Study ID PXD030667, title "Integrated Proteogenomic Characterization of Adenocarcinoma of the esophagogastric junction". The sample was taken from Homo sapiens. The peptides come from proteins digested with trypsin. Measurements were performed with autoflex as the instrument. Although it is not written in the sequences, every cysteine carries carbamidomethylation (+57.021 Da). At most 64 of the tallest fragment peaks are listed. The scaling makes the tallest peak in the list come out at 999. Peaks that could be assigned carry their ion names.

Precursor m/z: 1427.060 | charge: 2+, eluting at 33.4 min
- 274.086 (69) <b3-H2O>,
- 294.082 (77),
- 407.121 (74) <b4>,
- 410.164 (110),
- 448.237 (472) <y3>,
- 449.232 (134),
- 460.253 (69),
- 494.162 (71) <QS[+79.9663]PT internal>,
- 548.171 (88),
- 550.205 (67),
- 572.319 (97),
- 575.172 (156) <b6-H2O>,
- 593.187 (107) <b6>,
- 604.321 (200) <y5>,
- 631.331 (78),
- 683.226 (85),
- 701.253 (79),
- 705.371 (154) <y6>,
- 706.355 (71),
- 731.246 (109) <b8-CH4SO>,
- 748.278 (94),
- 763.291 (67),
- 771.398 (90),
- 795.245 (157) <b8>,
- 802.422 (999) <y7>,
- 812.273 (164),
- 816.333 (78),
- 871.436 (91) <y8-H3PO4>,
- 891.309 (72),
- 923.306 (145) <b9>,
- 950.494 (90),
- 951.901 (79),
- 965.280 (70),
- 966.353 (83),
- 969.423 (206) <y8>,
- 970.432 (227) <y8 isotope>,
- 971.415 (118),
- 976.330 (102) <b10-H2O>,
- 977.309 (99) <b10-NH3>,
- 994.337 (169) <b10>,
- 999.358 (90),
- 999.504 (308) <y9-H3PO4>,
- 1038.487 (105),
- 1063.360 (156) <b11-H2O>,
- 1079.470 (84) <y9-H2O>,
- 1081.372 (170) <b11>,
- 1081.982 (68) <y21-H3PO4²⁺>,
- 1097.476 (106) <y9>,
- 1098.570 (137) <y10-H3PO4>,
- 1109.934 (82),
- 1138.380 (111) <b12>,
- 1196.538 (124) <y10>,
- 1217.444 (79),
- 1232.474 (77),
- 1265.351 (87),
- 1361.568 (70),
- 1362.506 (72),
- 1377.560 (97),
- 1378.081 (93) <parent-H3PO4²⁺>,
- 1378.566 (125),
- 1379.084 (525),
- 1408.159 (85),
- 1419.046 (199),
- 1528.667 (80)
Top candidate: M[+15.9949]GSDGESDQASGTSSDEVQS[+79.9663]PTGVCLR - almost certain
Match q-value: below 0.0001
Species: Homo sapiens
Precursor neutral mass: 2852.105 Da
Residues the ladder does not order: M1-D4, G5-E6, S7-D8, T13-E17, G23-V24, C25-R27